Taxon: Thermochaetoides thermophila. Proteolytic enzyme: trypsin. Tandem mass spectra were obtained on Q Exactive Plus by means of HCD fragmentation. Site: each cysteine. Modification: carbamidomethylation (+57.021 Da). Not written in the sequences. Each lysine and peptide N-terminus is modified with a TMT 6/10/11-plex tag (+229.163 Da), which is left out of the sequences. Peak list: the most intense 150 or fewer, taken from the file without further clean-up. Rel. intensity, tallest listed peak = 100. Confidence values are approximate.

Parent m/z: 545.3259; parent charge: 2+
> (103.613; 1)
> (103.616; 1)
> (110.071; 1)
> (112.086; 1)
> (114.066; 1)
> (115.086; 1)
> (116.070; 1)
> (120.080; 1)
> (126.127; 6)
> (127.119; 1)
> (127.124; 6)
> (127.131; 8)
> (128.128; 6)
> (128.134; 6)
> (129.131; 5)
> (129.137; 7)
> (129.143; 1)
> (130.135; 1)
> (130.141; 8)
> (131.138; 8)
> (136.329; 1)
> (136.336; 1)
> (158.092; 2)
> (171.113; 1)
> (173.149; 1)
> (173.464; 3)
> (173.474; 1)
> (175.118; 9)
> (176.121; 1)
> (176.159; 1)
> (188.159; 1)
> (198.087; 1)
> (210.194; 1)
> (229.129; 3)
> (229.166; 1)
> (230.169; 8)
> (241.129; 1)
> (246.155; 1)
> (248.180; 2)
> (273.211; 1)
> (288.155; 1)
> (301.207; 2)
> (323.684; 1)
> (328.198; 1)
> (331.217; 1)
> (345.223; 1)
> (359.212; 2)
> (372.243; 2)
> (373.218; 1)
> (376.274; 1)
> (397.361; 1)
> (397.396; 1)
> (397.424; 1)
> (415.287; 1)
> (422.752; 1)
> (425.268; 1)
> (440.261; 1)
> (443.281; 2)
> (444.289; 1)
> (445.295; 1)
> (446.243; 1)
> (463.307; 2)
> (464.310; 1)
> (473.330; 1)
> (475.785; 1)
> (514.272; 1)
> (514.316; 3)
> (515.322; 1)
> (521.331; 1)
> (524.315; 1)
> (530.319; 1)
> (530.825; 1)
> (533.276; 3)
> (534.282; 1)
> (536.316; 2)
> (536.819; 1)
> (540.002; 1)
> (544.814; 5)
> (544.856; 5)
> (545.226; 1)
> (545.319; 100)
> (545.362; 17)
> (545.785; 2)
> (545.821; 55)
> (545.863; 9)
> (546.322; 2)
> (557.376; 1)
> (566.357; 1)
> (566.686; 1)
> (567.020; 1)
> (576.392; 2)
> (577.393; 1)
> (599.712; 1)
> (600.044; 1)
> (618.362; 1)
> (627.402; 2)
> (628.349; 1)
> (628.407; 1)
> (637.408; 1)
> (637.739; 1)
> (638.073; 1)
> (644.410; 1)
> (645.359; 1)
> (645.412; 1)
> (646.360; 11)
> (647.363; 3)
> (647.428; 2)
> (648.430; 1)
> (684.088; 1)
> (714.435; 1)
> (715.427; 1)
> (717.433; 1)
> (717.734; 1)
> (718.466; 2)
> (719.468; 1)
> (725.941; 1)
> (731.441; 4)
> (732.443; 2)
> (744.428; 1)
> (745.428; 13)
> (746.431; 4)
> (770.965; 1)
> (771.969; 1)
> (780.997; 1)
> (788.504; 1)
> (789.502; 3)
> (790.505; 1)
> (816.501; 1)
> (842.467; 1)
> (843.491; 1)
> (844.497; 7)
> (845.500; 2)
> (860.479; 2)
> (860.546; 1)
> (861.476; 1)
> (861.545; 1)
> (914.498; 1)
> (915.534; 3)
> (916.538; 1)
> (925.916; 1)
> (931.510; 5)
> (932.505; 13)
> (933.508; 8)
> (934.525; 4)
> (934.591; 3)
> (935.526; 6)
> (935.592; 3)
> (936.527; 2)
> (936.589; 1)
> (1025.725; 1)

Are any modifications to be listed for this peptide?
No, none.

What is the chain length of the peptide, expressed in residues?
Peptide length = 8 residues.

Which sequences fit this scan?
ESSLVVAR (very strong, 99%)

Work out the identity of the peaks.
175.118 [y_1]; 246.155 [y_2]; 345.223 [y_3]; 557.376 [y_5]; 644.410 [y_6]; 731.441 [y_7]; 359.212 [b_1]; 446.243 [b_2]; 533.276 [b_3]; 646.360 [b_4]; 745.428 [b_5]; 844.497 [b_6]; 915.534 [b_7]; 158.092 [y_1-NH3]; 229.129 [y_2-NH3]; 328.198 [y_3-NH3]; 628.349 [b_4-H2O]; 331.217 [a_1]; 618.362 [a_4]; 717.433 [a_5]; 816.501 [a_6]; 536.316 [precursor-H2O²⁺]; 288.155 [SSL internal]; 112.086 [R-NH3 immonium]; 230.169 [tag ion]; 126.127 [reporter ion]; 127.119 [reporter ion]; 127.124 [reporter ion]; 127.131 [reporter ion]; 128.128 [reporter ion]; 128.134 [reporter ion]; 129.131 [reporter ion]; 129.137 [reporter ion]; 129.143 [reporter ion]; 130.135 [reporter ion]; 130.141 [reporter ion]; 131.138 [reporter ion]; 176.121 [y_1 isotope]; 534.282 [b_3 isotope]; 536.819 [precursor-H2O²⁺ isotope]; 645.412 [y_6 isotope]; 647.363 [b_4 isotope]; 732.443 [y_7 isotope]; 746.431 [b_5 isotope]; 845.500 [b_6 isotope]; 916.538 [b_7 isotope]
Likely interfering peptide: AAAALSK, charge 2, m/z 545.35; its peaks: 372.243 [b_2]; 376.274 [y_1]; 443.281 [b_3]; 463.307 [y_2]; 514.316 [b_4]; 576.392 [y_3]; 627.402 [b_5]; 647.428 [y_4]; 714.435 [b_6]; 718.466 [y_5]; 789.502 [y_6]